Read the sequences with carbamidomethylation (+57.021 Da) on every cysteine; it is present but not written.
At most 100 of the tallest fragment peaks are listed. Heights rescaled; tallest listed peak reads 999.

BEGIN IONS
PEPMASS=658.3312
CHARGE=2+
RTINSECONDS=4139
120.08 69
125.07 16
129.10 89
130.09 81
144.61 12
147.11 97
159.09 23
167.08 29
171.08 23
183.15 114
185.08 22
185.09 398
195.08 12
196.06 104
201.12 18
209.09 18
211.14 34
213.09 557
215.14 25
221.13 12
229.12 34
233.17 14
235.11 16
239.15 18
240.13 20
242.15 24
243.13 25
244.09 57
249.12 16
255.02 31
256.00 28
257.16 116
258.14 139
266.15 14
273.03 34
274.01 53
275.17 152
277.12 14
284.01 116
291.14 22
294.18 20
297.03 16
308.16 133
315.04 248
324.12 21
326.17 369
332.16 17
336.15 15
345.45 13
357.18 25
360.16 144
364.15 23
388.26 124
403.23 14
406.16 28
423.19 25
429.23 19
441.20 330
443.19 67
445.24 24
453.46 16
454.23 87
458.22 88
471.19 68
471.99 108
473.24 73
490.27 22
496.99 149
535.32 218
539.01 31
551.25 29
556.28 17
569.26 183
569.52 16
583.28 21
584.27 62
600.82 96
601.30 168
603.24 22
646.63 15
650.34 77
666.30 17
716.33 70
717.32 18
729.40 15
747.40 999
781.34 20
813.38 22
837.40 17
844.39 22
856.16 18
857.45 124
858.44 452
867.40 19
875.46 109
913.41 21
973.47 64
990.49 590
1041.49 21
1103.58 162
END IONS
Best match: DPLDQPDFLQK
Probability correct: 99%
Calculated monoisotopic mass: 1314.6456 Da
Matched intensity: 76%
Protein's organism: Homo sapiens
Order taken from the database: none
Fragment matches:
ion	m/z
y1	147.11
y2	275.17
y3	388.26
y4	535.32
y5	650.34
y6	747.40
y7	875.46
y8	990.49
y9	1103.58
y10++	600.82
b2	213.09
b3	326.17
b4	441.20
b5	569.26
b7	781.34
b9	1041.49
y1-H2O	129.10
y1-NH3	130.09
y2-H2O	257.16
y2-NH3	258.14
y6-H2O	729.40
y7-H2O	857.45
y7-NH3	858.44
y7-H2O++	429.23
y8-NH3	973.47
b2-H2O	195.08
b3-H2O	308.16
b4-H2O	423.19
b5-H2O	551.25
a2	185.09
int(PL-CO)	183.15
int(LD-CO)	201.12
int(PL)	211.14
int(LD)	229.12
int(LQ)	242.15
int(DQ)	244.09
int(LDQ)	357.18
int(PDF)	360.16
int(PLDQ)	454.23
int(PDFL)	473.24
int(PDFLQ)	601.30
imm F	120.08

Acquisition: The sample was sourced from Homo sapiens. The peptides result from digestion with trypsin. The peptide ions were fragmented by HCD.